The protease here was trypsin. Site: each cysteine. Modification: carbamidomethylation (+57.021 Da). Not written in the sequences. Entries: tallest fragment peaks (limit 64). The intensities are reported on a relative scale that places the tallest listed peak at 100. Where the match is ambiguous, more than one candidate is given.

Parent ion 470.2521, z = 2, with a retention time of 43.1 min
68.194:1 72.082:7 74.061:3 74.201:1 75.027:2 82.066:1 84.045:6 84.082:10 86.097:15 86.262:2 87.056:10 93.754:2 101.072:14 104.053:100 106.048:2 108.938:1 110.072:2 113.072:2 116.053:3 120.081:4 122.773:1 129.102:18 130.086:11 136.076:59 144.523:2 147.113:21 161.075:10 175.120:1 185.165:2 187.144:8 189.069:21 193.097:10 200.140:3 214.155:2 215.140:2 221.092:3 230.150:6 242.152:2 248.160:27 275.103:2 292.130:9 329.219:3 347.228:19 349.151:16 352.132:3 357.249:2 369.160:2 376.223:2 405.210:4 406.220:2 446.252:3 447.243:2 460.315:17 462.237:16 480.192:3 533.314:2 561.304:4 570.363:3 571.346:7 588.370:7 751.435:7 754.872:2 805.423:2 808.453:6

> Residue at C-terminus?
Residue: lysine (K).

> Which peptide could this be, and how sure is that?
MGYQIVTK
Probability: 99%

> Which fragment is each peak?
- 72.082: immonium V
- 74.061: immonium T
- 84.045: immonium Q-NH3
- 84.082: immonium K-NH3
- 86.097: immonium L/I
- 101.072: immonium Q
- 104.053: immonium M
- 129.102: y1-H2O
- 130.086: y1-NH3
- 136.076: immonium Y
- 147.113: y1
- 161.075: a2
- 189.069: b2
- 193.097: internal-GY-CO
- 214.155: internal-QI-CO
- 221.092: internal-GY
- 230.150: y2-H2O
- 242.152: internal-QI
- 248.160: y2
- 292.130: internal-YQ
- 329.219: y3-H2O
- 347.228: y3
- 349.151: internal-GYQ
- 352.132: b3
- 376.223: y6++
- 405.210: internal-YQI
- 460.315: y4
- 462.237: internal-GYQI
- 480.192: b4
- 570.363: y5-H2O
- 571.346: y5-NH3
- 588.370: y5
- 751.435: y6
- 808.453: y7

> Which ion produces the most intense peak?
That's immonium M at m/z 104.053, in other words the immonium ion of methionine.

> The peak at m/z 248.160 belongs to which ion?
The signal at m/z 248.160 corresponds to y2, namely the last 2 residues (TK), charge 1+.